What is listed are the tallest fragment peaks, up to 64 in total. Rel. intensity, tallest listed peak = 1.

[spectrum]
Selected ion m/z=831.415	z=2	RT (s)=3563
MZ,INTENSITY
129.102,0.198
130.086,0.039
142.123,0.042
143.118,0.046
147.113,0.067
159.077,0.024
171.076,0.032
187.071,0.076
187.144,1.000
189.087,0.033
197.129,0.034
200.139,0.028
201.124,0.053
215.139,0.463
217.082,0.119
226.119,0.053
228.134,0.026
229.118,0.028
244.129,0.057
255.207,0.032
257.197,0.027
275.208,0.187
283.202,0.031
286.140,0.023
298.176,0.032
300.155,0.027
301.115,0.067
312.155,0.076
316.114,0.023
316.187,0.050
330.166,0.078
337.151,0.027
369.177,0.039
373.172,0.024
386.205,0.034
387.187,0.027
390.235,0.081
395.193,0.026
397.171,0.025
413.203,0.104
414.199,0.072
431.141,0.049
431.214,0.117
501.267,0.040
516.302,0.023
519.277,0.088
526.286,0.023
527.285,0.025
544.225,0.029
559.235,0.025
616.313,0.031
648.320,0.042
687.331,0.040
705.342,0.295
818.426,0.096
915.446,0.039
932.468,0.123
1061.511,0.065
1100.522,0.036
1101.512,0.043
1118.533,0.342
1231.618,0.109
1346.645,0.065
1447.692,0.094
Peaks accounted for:
147.113	y1 +K
275.208	y2 +K
390.235	y3 +D
519.277	y4 +E
648.320	y5 +E
705.342	y6 +G
818.426	y7 +I
932.468	y8 +N
1061.511	y9 +E
1118.533	y10 +G
1231.618	y11 +L
616.313	y11 2+
1346.645	y12 +D
1447.692	y13 +T
215.139	b2 +TL
316.187	b3 +T
431.214	b4 +D
129.102	y1-H2O
130.086	y1-NH3
257.197	y2-H2O
501.267	y4-H2O
687.331	y6-H2O
915.446	y8-NH3
1100.522	y10-H2O
1101.512	y10-NH3
197.129	b2-H2O
298.176	b3-H2O
413.203	b4-H2O
526.286	b5-H2O
187.144	a2
159.077	internal GE-CO
187.071	internal GE
189.087	internal TD-CO
200.139	internal NI-CO
201.124	internal DL-CO
217.082	internal TD
228.134	internal NI
229.118	internal DL
244.129	internal DK
286.140	internal DLG
300.155	internal LGE
301.115	internal GEN
312.155	internal LTD-H2O
316.114	internal GEE
330.166	internal LTD
373.172	internal EDK
387.187	internal TDLG
414.199	internal LGEN
431.141	internal GEED
Leading candidate: TLTDLGENIGEEDKK
Assignment confidence: 99%
Modified residues: none
Cleavages seen: 13 of 14
Protein match: Chaperone protein DnaK (dnaK, P45554)
Protein positions: 519-533
Neutral mass: 1660.815 Da
Residues whose order the peaks leave open: T1-L2

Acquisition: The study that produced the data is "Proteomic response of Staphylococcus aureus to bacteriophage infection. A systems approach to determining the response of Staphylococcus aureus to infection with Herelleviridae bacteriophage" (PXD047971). Sample organism: Staphylococcus aureus. The study asks how a phage-resistant clinical Staphylococcus aureus strain of sequence type 239 responds to infection with a Herelleviridae phage. Exponential cultures were either infected with phage vB_SauM-515A1 at MOI 10 or left uninfected for 30 min, in three biological replicates, and analysed by proteomics alongside transcriptomics. Recorded for this sample: strain: SA191REV (sequence type 239); material: cells; medium: LB. The digestion used trypsin. Data were collected on Q Exactive HF.